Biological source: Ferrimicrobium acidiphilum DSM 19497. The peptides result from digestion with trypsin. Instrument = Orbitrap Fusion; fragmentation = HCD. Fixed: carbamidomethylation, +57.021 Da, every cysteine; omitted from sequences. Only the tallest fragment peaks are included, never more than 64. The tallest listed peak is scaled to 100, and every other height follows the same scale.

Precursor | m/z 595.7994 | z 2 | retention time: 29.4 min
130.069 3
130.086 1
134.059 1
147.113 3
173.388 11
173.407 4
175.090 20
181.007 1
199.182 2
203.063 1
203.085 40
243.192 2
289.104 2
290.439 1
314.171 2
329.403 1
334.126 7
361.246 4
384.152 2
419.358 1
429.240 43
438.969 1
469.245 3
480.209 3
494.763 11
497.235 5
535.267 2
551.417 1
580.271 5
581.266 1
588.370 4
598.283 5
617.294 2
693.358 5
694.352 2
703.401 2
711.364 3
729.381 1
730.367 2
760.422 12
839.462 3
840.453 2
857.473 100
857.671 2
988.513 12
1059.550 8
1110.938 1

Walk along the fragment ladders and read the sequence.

The 2+ precursor at m/z 595.7994 corresponds to a neutral mass of 1189.584 Da.

y-ion series, C-terminus onward, starting at 19.018 (water plus a proton):
y1 147.113: +128.095 = K
y3 361.246: +214.133 = a gap, perhaps L/I + T
y5 588.370: +227.124 = a gap, perhaps A + R, or L/I + N, or Q + V
y6 703.401: +115.031 = D
y7 760.422: +57.021 = G
y8 857.473: +97.051 = P
y9 988.513: +131.040 = M
y10 1059.550: +71.037 = A
Beyond the last y ion, up to the whole peptide (MH+): 131.04 = M

Take a proton (1.007) as the start and read the b series from the N-terminus:
b2 203.085: +202.078 = a gap, perhaps A + M, or D + S, or T + T
b3 334.126: +131.041 = M

The steps fix MAMPGD[227.124][214.133]K, where a mass stands for residues that they leave open.

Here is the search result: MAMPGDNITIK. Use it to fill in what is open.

227.124: NI, 227.127 by calculation
214.133: TI, 214.132 by calculation
Whole peptide: calculated 1189.584 Da, measured 1189.584.

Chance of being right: 99%
Identified fragments: y1-NH3+ (130.086) | y1+ (147.113) | a2+ (175.090) | b2+ (203.085) | b3+ (334.126) | y3+ (361.246) | int(PGDN) (384.152) | y8++ (429.240) | y9++ (494.763) | int(PGDNI) (497.235) | y5+ (588.370) | int(PGDNIT) (598.283) | y6+ (703.401) | y7+ (760.422) | y8-H2O+ (839.462) | y8-NH3+ (840.453) | y8+ (857.473) | y9+ (988.513) | y10+ (1059.550)